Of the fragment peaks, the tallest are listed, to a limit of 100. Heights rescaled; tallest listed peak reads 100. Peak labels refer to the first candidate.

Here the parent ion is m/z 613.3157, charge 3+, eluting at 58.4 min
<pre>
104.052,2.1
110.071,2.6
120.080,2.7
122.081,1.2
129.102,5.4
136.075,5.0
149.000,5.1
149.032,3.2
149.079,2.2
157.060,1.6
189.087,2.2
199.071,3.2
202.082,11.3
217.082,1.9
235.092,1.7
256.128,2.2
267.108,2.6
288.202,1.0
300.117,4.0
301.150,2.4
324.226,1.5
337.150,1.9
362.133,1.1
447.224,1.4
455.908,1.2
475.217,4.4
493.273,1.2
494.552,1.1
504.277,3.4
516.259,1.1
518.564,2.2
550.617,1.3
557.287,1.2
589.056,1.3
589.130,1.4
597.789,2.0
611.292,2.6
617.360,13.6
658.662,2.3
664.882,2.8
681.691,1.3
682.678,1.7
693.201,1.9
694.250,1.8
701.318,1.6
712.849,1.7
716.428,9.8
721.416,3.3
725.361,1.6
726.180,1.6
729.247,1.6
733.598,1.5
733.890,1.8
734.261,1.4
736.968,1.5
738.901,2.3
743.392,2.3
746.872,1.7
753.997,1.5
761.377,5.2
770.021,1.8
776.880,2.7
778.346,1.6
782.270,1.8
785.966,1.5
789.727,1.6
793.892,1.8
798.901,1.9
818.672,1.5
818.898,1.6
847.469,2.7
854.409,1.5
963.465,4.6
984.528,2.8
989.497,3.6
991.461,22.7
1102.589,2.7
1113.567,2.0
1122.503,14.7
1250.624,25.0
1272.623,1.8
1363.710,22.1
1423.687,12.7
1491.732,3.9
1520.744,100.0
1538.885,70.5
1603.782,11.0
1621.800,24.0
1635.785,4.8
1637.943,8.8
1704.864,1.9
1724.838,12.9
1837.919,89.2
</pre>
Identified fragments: 104.052 is immonium M; 110.071 is immonium H; 136.075 is immonium Y; 199.071 is b2; 288.202 is y2; 362.133 is b3; 447.224 is a4; 475.217 is b4; 493.273 is int(LIHE); 504.277 is y4; 557.287 is y9^2+; 611.292 is b10^2+; 617.360 is y5; 716.428 is y6; 725.361 is b6; 738.901 is y12^2+; 847.469 is y7; 854.409 is b7; 963.465 is a8; 984.528 is y8; 991.461 is b8; 1113.567 is y9; 1122.503 is b9; 1250.624 is y10; 1363.710 is y11; 1837.919 is parent
Likeliest peptide: (pyro)-QSYLIHEHMVITDRI (99%)
Modified residues: cyclisation to pyroglutamate on the N-terminus | Molecular formula: C82H128N22O24S | Matched intensity: 39% | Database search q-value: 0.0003 | Taxon: Bos taurus | Measured neutral mass: 1836.925 Da | Order taken from the database: Q1-S2, T12-D13, R14-I15

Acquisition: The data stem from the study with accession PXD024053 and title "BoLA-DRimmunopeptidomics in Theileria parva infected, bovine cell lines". Species of origin: Bos taurus. Measurement was carried out with no protease digestion.